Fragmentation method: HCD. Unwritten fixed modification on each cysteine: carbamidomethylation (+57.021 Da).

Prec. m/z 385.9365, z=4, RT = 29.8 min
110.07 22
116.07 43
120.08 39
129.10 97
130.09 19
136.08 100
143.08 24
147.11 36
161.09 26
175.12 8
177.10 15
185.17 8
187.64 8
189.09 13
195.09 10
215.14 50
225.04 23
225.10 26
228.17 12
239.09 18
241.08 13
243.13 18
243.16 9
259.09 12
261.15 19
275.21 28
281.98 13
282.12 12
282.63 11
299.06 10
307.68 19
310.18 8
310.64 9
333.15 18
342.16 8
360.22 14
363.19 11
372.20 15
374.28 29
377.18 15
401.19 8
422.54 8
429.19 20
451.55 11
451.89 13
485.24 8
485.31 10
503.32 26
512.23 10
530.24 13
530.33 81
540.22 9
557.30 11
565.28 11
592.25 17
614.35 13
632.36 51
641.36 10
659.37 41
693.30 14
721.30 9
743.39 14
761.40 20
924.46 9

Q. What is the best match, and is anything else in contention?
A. STSHGFYEEEVKK
Conf.: firm

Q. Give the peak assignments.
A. 110.07 is imm H; 120.08 is imm F; 129.10 is y1-H2O; 130.09 is y1-NH3; 136.08 is imm Y; 147.11 is y1; 161.09 is a2; 187.64 is y3²⁺; 189.09 is b2; 195.09 is internal HG; 225.10 is internal SH; 228.17 is internal VK; 241.08 is internal EE-H2O; 243.16 is y4-H2O²⁺; 259.09 is internal EE; 275.21 is y2; 282.12 is internal SHG; 307.68 is y5-H2O²⁺; 342.16 is internal HGF; 372.20 is y6-H2O²⁺; 374.28 is y3; 422.54 is y10³⁺; 429.19 is internal SHGF; 451.55 is y11³⁺; 451.89 is y11³⁺+i; 485.24 is y12³⁺; 485.31 is y4-H2O; 503.32 is y4; 614.35 is y5-H2O; 632.36 is y5; 743.39 is y6-H2O; 761.40 is y6; 924.46 is y7